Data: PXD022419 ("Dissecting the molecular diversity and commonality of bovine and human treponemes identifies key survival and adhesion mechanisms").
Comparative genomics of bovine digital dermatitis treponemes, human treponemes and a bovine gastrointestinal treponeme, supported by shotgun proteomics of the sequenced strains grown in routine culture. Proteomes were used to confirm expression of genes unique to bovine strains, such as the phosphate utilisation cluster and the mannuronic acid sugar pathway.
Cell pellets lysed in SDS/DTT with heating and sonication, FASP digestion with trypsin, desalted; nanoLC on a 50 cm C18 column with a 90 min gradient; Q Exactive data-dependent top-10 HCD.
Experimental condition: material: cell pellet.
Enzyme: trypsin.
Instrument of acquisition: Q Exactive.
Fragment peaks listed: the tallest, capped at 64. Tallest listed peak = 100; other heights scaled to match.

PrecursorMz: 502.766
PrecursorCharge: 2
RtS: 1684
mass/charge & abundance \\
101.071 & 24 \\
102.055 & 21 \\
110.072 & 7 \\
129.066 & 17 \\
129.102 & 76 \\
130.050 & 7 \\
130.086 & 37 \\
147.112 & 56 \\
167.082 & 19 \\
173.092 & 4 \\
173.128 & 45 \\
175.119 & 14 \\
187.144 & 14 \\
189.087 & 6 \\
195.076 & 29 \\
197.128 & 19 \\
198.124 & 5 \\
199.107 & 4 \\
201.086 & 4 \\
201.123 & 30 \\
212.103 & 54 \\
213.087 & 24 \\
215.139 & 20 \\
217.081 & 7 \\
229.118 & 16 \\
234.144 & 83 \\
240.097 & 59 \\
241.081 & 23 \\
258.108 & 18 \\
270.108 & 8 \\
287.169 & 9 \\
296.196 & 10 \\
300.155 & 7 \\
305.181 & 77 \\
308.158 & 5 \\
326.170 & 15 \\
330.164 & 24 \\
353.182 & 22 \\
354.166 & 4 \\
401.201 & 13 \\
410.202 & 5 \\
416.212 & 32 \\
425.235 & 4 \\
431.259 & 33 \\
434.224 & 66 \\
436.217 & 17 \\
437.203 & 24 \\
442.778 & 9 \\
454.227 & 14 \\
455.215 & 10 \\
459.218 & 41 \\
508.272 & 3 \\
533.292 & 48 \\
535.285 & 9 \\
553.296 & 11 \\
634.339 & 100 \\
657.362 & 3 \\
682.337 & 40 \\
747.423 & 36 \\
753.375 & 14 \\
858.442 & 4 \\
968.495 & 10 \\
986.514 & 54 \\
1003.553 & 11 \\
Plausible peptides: {"QEITVEASK": 0.99}
Calculated monoisotopic mass: 1003.5186 Da
Intensity explained: 70%
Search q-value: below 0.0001
Stretches of unproven order: Q1-E2
Annotation: 101.071 = a1, 102.055 = immonium E, 129.102 = y1-H2O, 130.086 = y1-NH3, 147.112 = y1, 173.092 = EA-CO internal, 173.128 = TV-CO internal, 187.144 = IT-CO internal, 197.128 = IT-H2O internal, 201.086 = EA internal, 201.123 = TV internal, 215.139 = IT internal, 229.118 = VE internal, 234.144 = y2, 240.097 = b2-H2O, 241.081 = b2-NH3, 258.108 = b2, 287.169 = y3-H2O, 300.155 = VEA internal, 305.181 = y3, 330.164 = TVE internal, 353.182 = b3-H2O, 354.166 = b3-NH3, 401.201 = TVEA internal, 416.212 = y4-H2O, 434.224 = y4, 454.227 = b4-H2O, 455.215 = b4-NH3, 533.292 = y5, 553.296 = b5-H2O, 634.339 = y6, 682.337 = b6-H2O, 747.423 = y7, 753.375 = b7-H2O